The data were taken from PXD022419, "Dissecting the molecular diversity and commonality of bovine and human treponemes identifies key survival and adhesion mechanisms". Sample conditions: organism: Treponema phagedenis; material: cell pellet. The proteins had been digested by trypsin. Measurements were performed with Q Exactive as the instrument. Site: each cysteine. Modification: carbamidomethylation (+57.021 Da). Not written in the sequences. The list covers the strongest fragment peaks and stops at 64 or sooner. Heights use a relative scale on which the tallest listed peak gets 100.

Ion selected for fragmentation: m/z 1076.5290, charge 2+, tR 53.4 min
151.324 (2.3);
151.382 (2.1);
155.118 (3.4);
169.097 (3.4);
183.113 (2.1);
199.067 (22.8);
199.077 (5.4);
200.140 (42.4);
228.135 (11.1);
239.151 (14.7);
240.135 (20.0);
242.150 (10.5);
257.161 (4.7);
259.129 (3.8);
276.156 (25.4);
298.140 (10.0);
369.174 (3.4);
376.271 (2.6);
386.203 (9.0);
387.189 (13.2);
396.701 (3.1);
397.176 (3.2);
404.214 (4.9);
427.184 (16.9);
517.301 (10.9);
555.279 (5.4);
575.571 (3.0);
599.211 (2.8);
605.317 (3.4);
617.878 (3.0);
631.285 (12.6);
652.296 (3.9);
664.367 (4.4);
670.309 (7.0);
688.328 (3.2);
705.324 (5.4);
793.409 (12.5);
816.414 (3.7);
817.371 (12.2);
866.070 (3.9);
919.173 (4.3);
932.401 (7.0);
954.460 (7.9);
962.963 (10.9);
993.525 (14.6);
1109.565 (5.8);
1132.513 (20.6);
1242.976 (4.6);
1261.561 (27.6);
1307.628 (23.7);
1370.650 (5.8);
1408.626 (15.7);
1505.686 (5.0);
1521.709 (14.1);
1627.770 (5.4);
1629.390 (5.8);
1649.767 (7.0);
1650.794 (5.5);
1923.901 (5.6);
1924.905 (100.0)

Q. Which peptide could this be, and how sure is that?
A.
* NIPAEEKDFDTVEFIQKE, 0.99

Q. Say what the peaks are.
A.
1924.905 y16
200.140 a2
276.156 y2
427.184 internal PAEE
993.525 y8
387.189 y3-NH3
793.409 y6
228.135 b2
517.301 y4
962.963 y16++
242.150 internal IQ
298.140 internal PAE
386.203 y3-H2O
670.309 internal PAEEKD
1370.650 y11
555.279 internal PAEEK
404.214 y3
257.161 internal QK
664.367 y5
259.129 y2-NH3
169.097 internal PA

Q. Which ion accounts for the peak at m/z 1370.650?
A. The ion at m/z 1370.650 is y11, corresponding to the last 11 residues (DFDTVEFIQKE), charge 1+.

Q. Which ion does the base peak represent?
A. Identity of m/z 1924.905: y16 - the last 16 residues (PAEEKDFDTVEFIQKE), charge 1+.

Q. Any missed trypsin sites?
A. 2, namely after K7 and K17.